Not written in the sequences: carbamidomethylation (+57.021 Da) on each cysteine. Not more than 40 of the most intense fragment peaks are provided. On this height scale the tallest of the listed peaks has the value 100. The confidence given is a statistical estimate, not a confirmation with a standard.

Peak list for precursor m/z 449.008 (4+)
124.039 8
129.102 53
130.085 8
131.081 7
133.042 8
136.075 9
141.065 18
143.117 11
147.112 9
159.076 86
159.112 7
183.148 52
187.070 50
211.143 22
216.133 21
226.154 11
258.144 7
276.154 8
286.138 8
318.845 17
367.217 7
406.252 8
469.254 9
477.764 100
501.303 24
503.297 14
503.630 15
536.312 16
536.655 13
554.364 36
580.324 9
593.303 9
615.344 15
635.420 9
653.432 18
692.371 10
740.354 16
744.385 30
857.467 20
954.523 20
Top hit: DAVSKKPIPLENPKEK (confident, 99%)
Chemical formula: C80H137N21O25 | Matched intensity: 73% | Protein's organism: Homo sapiens | Observed mass: 1792.003 Da
Matched peaks:
m/z 129.102: y1-H2O
m/z 130.085: y1-NH3
m/z 147.112: y1
m/z 159.076: a2
m/z 183.148: int(PI-CO)
m/z 187.070: b2
m/z 211.143: int(PI)
m/z 216.133: int(SK)
m/z 226.154: int(KP)
m/z 258.144: a3
m/z 276.154: y2
m/z 286.138: b3
m/z 318.845: y8+++
m/z 469.254: y8-NH3++
m/z 477.764: y8++
m/z 501.303: y4
m/z 503.297: y13+++
m/z 503.630: y13+++ isotope
m/z 615.344: y5
m/z 744.385: y6
m/z 857.467: y7
m/z 954.523: y8

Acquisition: The sample is from Homo sapiens. The sample: extract: whole proteome; method: triplex SILAC (light/medium/heavy), basic reversed-phase fractionation, Q Exactive; silac mix: light lenalidomide 1 uM, medium lenalidomide 10 uM, heavy DMSO; fraction: 18. Peptides were generated by digestion with trypsin. Fragmentation technique: HCD.